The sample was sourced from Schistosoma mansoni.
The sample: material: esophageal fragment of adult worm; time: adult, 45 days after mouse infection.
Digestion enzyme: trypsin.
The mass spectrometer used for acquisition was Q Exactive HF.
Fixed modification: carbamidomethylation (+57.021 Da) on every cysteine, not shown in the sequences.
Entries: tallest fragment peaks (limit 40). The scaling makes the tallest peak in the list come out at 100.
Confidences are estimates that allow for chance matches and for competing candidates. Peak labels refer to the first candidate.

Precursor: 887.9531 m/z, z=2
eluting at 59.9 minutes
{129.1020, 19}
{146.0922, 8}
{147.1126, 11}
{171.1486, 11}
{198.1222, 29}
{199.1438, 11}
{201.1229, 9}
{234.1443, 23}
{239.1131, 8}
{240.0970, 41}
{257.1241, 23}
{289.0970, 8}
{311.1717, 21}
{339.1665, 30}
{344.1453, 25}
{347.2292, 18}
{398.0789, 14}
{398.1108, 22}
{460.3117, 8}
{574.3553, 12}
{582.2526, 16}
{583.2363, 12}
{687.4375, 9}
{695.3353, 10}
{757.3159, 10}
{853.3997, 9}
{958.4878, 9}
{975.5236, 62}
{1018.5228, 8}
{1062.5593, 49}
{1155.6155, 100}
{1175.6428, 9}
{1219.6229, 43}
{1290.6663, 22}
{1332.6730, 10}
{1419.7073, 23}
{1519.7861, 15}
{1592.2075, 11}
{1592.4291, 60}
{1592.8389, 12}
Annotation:
m/z 147.1126: y1 +K
m/z 234.1443: y2 +S
m/z 347.2292: y3 +L
m/z 460.3117: y4 +I
m/z 574.3553: y5 +N
m/z 687.4375: y6 +L
m/z 975.5236: y8 +CQ
m/z 1062.5593: y9 +S
m/z 1175.6428: y10 +L
m/z 1290.6663: y11 +D
m/z 1419.7073: y12 +E
m/z 257.1241: b2 +QQ
m/z 129.1020: y1-18
m/z 239.1131: b2-18
m/z 240.0970: b2-17
m/z 339.1665: b3-17
m/z 582.2526: b5-18
m/z 583.2363: b5-17
m/z 695.3353: b6-18
m/z 201.1229: internal LS
m/z 289.0970: internal CQ
m/z 344.1453: internal VED
Suggested sequence: QQVEDLSCQLNILSK
Confidence: 0.99
Modifications: only the fixed ones | Molecular formula: C74H127N21O27S | Calculated mass: 1773.8931 Da | Matched intensity: 53% | Backbone bonds with an ion: 12 of 14 | Source protein: Putative vacuolar protein sorting 26, vps26 (A0A3Q0KV65) | Protein positions: 602-616 | Measured neutral mass: 1773.892 Da